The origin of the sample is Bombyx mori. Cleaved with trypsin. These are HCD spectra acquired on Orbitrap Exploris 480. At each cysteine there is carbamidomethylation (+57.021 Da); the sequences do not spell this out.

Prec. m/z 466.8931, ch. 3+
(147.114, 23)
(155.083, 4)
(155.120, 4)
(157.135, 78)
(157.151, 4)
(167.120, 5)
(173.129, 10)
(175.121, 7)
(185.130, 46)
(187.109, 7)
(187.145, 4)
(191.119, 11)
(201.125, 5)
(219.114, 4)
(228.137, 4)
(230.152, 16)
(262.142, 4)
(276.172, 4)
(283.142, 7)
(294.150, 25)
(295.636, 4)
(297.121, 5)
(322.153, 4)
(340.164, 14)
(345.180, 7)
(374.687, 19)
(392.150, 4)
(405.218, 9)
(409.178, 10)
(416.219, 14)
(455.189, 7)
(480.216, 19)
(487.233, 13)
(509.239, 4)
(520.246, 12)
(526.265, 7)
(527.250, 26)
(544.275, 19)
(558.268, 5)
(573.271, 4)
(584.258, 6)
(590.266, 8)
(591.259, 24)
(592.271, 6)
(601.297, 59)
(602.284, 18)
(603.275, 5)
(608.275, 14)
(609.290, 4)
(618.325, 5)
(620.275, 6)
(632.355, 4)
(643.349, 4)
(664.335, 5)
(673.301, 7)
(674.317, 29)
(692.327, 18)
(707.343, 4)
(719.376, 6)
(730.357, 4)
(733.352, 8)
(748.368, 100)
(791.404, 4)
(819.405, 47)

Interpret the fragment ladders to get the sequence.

The precursor at m/z 466.8931, charge 3+, has a neutral mass of 1397.657 Da.

y ladder from the C-terminus, baseline water + proton = 19.018:
y1 147.114: +128.096 = K
y2 294.150: +147.036 = M(+15.99)
y3 409.178: +115.028 = D
y4 480.216: +71.038 = A
y5 608.275: +128.059 = Q
y6 707.343: +99.068 = V
Going from the last y ion to the whole peptide (MH+): 691.32 = a gap, not read here

From a start of one proton (1.007), the b ions read from the N-terminal end:
b2 276.172: +275.165 = a gap that may be F + K (this step gives no order)
b3 405.218: +129.046 = E
b4 520.246: +115.028 = D
b6 692.327: +172.081 = a gap that may be A + T (this step gives no order)
b7 791.404: +99.077 = V

Reading, N- to C-terminus: [275.165 Da]ED[172.081 Da]VQADM[Oxidation]K (unresolved stretches are given as masses).

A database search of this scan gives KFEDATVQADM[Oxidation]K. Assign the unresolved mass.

KF accounts for the 275.165 gap (calc. 275.163).
AT accounts for the 172.081 gap (calc. 172.085).
Total: 1397.650 Da calculated, 1397.657 Da from the precursor.

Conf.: 99%
What each peak is: y1 (147.114); y2-CH4SO (230.152); b2 (276.172); y2 (294.150); y5-H2O++ (295.636); y3-CH4SO (345.180); y3-NH3 (392.150); b3 (405.218); y3 (409.178); y4-CH4SO (416.219); y4 (480.216); b9-NH3++ (487.233); b4 (520.246); y5-CH4SO (544.275); b5-H2O (573.271); y5-H2O (590.266); y5 (608.275); y6-CH4SO (643.349); a6 (664.335); b6-H2O (674.317); b6 (692.327); y6 (707.343); b7 (791.404)